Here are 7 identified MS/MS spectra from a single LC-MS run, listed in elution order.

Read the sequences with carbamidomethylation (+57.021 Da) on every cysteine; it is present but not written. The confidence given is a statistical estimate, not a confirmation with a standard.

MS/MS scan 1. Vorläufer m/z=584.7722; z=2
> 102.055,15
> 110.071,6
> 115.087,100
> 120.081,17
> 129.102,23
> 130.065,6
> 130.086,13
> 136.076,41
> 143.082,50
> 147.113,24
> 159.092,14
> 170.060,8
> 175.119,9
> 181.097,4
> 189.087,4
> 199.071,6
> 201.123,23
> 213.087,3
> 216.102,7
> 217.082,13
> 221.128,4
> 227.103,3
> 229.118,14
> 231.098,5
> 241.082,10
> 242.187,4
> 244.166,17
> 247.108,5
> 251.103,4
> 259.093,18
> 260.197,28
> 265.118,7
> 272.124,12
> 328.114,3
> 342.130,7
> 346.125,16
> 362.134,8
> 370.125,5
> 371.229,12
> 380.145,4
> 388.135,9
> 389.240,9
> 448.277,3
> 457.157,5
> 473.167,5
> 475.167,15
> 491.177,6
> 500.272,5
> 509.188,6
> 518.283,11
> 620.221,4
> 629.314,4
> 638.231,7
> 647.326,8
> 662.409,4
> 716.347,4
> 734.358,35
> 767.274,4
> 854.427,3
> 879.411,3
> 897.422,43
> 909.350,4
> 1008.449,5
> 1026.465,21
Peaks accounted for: 147.113 y1 +K, 260.197 y2 +L, 389.240 y3 +E, 518.283 y4 +E, 647.326 y5 +E, 734.358 y6 +S, 897.422 y7 +Y, 1026.465 y8 +E, 143.082 b1 +(carb)-V, 272.124 b2 +E, 909.350 b7, 129.102 y1-H2O, 130.086 y1-NH3, 242.187 y2-H2O, 371.229 y3-H2O, 500.272 y4-H2O, 629.314 y5-H2O, 716.347 y6-H2O, 879.411 y7-H2O, 1008.449 y8-H2O, 115.087 a1, 189.087 internal-SE-CO, 199.071 internal-SE-H2O, 217.082 internal-SE, 231.098 internal-EE-CO, 241.082 internal-EE-H2O, 251.103 internal-YS, 259.093 internal-EE, 328.114 internal-SEE-H2O, 346.125 internal-SEE, 362.134 internal-EYS-H2O, 370.125 internal-EEE-H2O, 380.145 internal-EYS, 388.135 internal-EEE, 475.167 internal-SEEE, 509.188 internal-EYSE, 102.055 imm(E), 136.076 imm(Y)
Peptide call: (carb)-VEYSEEELK [0.99]

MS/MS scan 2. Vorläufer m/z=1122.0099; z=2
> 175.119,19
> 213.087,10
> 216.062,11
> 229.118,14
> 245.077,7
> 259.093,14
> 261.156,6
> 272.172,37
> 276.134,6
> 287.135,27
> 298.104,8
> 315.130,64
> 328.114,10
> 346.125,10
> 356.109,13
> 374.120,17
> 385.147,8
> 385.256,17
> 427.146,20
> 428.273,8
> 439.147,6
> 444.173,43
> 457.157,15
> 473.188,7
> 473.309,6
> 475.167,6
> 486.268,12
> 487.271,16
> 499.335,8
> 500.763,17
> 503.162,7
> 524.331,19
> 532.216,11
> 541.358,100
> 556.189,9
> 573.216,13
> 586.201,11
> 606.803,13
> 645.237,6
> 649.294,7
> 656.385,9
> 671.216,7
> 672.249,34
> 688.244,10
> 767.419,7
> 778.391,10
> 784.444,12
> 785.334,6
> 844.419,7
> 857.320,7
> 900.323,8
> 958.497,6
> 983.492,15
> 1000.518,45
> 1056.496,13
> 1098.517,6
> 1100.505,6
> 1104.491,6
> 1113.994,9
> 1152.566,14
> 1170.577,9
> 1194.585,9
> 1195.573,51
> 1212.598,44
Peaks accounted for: 175.119 y1 +R, 272.172 y2 +P, 428.273 y3 +R, 541.358 y4 +I, 656.385 y5 +D, 784.444 y6 +Q, 1000.518 y8 +SE, 1212.598 y10 +PD, 606.803 y10++, 778.391 y13++ +ETI, 216.062 b2 +(carb)-GD, 315.130 b3 +V, 444.173 b4 +E, 573.216 b5 +E, 688.244 b6 +D, 524.331 y4-NH3, 767.419 y6-NH3, 983.492 y8-NH3, 1098.517 y9-NH3, 1194.585 y10-H2O, 1195.573 y10-NH3, 900.323 b8-H2O, 287.135 a3, 213.087 internal-PD, 229.118 internal-VE, 245.077 internal-ED, 259.093 internal-EE, 328.114 internal-DET-H2O, 346.125 internal-DET, 356.109 internal-EED-H2O, 374.120 internal-EED, 473.188 internal-DVEE, 475.167 internal-EDET, 503.162 internal-EEDE, 672.249 internal-PDSEQD
Peptide call: (carb)-GDVEEDETIPDSEQDIRPR [0.99]

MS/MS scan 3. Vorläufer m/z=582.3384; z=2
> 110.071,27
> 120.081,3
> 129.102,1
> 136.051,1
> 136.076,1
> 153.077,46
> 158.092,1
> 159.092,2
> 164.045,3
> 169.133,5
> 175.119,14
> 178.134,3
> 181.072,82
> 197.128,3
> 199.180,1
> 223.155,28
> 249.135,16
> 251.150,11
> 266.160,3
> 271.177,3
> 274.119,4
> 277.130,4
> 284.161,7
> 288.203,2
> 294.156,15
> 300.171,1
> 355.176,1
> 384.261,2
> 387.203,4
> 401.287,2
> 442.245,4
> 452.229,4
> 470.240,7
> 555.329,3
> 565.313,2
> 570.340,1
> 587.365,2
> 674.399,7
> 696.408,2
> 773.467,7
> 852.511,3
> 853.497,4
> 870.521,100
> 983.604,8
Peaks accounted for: 175.119 y1 +R, 288.203 y2 +I, 401.287 y3 +L, 587.365 y4 +W, 674.399 y5 +S, 773.467 y6 +V, 870.521 y7 +P, 983.604 y8 +I, 181.072 b1 +(carb)-H, 294.156 b2 +I, 158.092 y1-NH3, 271.177 y2-NH3, 384.261 y3-NH3, 570.340 y4-NH3, 852.511 y7-H2O, 853.497 y7-NH3, 153.077 a1, 266.160 a2, 169.133 internal-PV-CO, 197.128 internal-PV, 274.119 internal-SW, 284.161 internal-PVS, 300.171 internal-WL, 387.203 internal-SWL, 470.240 internal-PVSW, 696.408 internal-PVSWLI, 110.071 imm(H), 159.092 imm(W)
Peptide call: (carb)-HIPVSWLIR [0.99]

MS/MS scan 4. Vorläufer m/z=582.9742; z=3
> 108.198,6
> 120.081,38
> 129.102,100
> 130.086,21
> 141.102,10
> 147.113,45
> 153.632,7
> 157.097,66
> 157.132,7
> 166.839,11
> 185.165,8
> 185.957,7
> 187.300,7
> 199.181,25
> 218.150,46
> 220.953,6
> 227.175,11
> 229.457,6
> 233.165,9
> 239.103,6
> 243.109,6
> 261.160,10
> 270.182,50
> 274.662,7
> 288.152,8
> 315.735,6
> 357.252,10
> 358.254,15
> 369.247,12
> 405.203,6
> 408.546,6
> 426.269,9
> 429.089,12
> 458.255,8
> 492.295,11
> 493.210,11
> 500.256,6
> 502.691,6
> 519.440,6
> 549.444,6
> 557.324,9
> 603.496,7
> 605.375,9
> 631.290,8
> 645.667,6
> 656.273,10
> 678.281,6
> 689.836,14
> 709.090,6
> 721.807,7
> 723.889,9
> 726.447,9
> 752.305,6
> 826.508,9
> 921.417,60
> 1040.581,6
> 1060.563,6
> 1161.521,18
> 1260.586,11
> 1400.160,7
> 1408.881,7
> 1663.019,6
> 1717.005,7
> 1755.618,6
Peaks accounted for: 147.113 y1 +K, 218.150 y2 +A, 493.210 y4 +CD, 656.273 y5 +Y, 921.417 y8 +PPA, 689.836 y12++, 157.097 b1 +(carb)-L, 270.182 b2 +I, 369.247 b3 +V, 426.269 b4 +G, 130.086 y1-NH3, 129.102 a1, 458.255 internal-GLMR
Peptide call: (carb)-LIVGLMRPPAYCDAK [0.99]

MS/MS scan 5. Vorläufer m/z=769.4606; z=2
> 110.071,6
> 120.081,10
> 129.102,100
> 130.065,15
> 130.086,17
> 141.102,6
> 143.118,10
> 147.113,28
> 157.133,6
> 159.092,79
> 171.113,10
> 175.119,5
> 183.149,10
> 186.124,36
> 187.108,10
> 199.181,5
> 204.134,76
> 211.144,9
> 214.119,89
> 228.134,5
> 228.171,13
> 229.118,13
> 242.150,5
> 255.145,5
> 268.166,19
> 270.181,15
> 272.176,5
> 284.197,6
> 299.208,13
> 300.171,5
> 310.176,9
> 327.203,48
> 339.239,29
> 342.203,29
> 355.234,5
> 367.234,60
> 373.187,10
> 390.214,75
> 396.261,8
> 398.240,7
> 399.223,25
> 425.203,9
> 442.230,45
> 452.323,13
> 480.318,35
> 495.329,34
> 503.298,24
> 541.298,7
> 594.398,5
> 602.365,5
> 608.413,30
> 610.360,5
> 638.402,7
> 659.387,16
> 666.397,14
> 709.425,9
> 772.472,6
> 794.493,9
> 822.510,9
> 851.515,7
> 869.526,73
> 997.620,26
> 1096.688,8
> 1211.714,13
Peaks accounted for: 147.113 y1 +K, 204.134 y2 +G, 390.214 y3 +W, 503.298 y4 +I, 602.365 y5 +V, 659.387 y6 +G, 772.472 y7 +L, 869.526 y8 +P, 997.620 y9 +K, 1096.688 y10 +V, 1211.714 y11 +D, 214.119 b2 +(carb)-GL, 327.203 b3 +I, 442.230 b4 +D, 541.298 b5 +V, 129.102 y1-H2O, 130.086 y1-NH3, 187.108 y2-NH3, 373.187 y3-NH3, 186.124 a2, 299.208 a3, 143.118 internal-LG-CO, 171.113 internal-LG, 183.149 internal-PL-CO, 211.144 internal-PL, 228.171 internal-VK, 229.118 internal-ID, 268.166 internal-PLG, 270.181 internal-LGV, 272.176 internal-IW-CO, 300.171 internal-IW, 339.239 internal-KPL, 342.203 internal-LID, 367.234 internal-PLGV, 396.261 internal-KPLG, 480.318 internal-PLGVI, 666.397 internal-PLGVIW, 159.092 imm(W)
Peptide call: (carb)-GLIDVKPLGVIWGK [0.99]

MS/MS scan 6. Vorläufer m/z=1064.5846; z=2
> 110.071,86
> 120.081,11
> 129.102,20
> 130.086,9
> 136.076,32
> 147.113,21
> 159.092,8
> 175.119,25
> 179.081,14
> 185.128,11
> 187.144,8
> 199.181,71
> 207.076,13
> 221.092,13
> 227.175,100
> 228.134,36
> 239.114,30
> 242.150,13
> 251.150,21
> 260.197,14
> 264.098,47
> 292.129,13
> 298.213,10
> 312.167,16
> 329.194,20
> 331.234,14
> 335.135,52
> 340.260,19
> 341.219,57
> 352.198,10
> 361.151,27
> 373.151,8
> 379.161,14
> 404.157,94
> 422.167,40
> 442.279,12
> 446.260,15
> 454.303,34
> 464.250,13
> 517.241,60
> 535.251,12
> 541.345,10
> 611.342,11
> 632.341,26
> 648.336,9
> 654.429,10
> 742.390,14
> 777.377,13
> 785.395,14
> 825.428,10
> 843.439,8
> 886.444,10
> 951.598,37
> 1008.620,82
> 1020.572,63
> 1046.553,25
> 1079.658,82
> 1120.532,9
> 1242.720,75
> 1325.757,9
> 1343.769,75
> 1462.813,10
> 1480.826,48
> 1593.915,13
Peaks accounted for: 175.119 y1 +R, 329.194 y3 +GP, 442.279 y4 +L, 541.345 y5 +V, 654.429 y6 +L, 951.598 y9 +PSL, 1008.620 y10 +G, 1079.658 y11 +A, 1242.720 y12 +Y, 1343.769 y13 +T, 1480.826 y14 +H, 1593.915 y15 +L, 207.076 b1 +(carb)-Y, 264.098 b2 +G, 335.135 b3 +A, 422.167 b4 +S, 535.251 b5 +L, 648.336 b6 +L, 785.395 b7 +H, 886.444 b8 +T, 1120.532 b10 +YA, 312.167 y3-NH3, 1325.757 y13-H2O, 1462.813 y14-H2O, 404.157 b4-H2O, 517.241 b5-H2O, 179.081 a1, 199.181 internal-LL-CO, 227.175 internal-LL, 239.114 internal-HT, 251.150 internal-LH, 292.129 internal-YAG, 352.198 internal-LHT, 110.071 imm(H), 136.076 imm(Y)
Peptide call: (carb)-YGASLLHTYAGPSLLVLGPR [0.99]

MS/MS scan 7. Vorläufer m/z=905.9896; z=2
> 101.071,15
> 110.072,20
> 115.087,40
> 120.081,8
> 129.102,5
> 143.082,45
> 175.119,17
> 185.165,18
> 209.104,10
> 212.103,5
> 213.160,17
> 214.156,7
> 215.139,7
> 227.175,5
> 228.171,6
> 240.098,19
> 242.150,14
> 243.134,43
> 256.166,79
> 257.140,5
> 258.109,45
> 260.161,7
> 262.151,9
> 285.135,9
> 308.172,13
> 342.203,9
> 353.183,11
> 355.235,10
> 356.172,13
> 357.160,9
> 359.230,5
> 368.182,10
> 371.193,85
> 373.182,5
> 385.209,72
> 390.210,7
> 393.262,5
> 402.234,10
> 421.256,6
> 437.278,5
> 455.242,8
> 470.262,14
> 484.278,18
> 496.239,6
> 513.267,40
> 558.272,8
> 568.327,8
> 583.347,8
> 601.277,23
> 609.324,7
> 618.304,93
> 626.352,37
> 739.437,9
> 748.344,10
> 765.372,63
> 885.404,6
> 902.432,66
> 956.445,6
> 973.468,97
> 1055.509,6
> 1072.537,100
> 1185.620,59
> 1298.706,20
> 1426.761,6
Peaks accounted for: 175.119 y1 +R, 262.151 y2 +S, 390.210 y3 +Q, 618.304 y5 +PM, 765.372 y6 +F, 902.432 y7 +H, 973.468 y8 +A, 1072.537 y9 +V, 1185.620 y10 +I, 1298.706 y11 +L, 1426.761 y12 +Q, 143.082 b1 +(carb)-V, 256.166 b2 +L, 385.209 b3 +E, 513.267 b4 +Q, 626.352 b5 +L, 739.437 b6 +I, 373.182 y3-NH3, 601.277 y5-NH3, 748.344 y6-NH3, 885.404 y7-NH3, 956.445 y8-NH3, 1055.509 y9-NH3, 496.239 b4-NH3, 609.324 b5-NH3, 115.087 a1, 228.171 a2, 185.165 internal-IV-CO, 209.104 internal-AH, 213.160 internal-IV, 214.156 internal-QL-CO, 215.139 internal-LE-CO, 227.175 internal-LI, 240.098 internal-EQ-H2O, 242.150 internal-QL, 243.134 internal-LE, 257.140 internal-HF-CO, 258.109 internal-EQ, 285.135 internal-HF, 308.172 internal-VAH, 353.183 internal-LEQ-H2O, 355.235 internal-QLI, 356.172 internal-AHF, 357.160 internal-PMQ, 371.193 internal-LEQ, 421.256 internal-IVAH, 455.242 internal-VAHF, 484.278 internal-LEQL, 101.071 imm(Q), 110.072 imm(H), 120.081 imm(F)
Peptide call: (carb)-VLEQLIVAHFPMQSR [0.99]

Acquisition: Sample from Homo sapiens. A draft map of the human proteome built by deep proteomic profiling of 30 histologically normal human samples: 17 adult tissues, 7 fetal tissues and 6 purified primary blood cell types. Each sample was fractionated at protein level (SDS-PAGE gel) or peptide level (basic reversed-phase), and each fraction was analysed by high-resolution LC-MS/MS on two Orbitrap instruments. The digesting enzyme was trypsin. Method used for fragmentation: HCD.